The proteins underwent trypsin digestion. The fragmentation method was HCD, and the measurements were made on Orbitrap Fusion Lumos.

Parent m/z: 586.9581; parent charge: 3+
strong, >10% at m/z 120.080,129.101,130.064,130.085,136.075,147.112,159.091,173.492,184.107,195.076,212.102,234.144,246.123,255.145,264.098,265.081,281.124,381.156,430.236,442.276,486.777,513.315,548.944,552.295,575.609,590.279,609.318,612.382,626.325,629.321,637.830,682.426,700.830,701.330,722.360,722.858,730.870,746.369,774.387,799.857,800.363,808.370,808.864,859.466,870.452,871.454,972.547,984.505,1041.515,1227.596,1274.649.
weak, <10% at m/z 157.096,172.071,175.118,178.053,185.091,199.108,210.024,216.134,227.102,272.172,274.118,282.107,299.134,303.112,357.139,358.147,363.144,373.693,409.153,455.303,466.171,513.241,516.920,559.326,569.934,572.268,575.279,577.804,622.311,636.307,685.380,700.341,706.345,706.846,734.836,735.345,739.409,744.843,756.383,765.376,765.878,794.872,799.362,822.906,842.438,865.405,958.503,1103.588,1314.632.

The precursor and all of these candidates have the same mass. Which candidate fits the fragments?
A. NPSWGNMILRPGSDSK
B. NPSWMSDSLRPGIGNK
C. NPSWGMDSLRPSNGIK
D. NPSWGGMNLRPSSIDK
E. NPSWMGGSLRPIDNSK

Choice A (NPSWGNMILRPGSDSK). Matching the b and y ions to the spectrum gives 19 for A, 10 for B, 10 for C, 9 for D and 10 for E.

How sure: firm, 99%
Peak assignments: y1-H2O at 129.101, y1-NH3 at 130.085, y1 at 147.112, PS-CO internal at 157.096, imm(W) at 159.091, GN internal at 172.071, a2 at 184.107, PS internal at 185.091, b2-NH3 at 195.076, b2 at 212.102, y2-H2O at 216.134, y2 at 234.144, SW-CO internal at 246.123, SW internal at 274.118, b3-H2O at 281.124, b3-NH3 at 282.107, b3 at 299.134, GNM internal at 303.112, PGSD internal at 357.139, y7++ at 373.693, y8++ at 430.236, y9++ at 486.777, y15+++ at 548.944, y10++ at 552.295, y6-H2O at 572.268, y6 at 590.279, y11++ at 609.318, y12-NH3++ at 629.321, y12++ at 637.830, y13-NH3++ at 722.360, y13-NH3++ M+1 at 722.858, y13++ at 730.870, y7 at 746.369, y14-H2O++ at 765.376, y14-NH3++ at 765.878, y14++ at 774.387, y15++ at 822.906, y8-NH3 at 842.438, y8 at 859.466, y9 at 972.547, y10 at 1103.588, y12 at 1274.649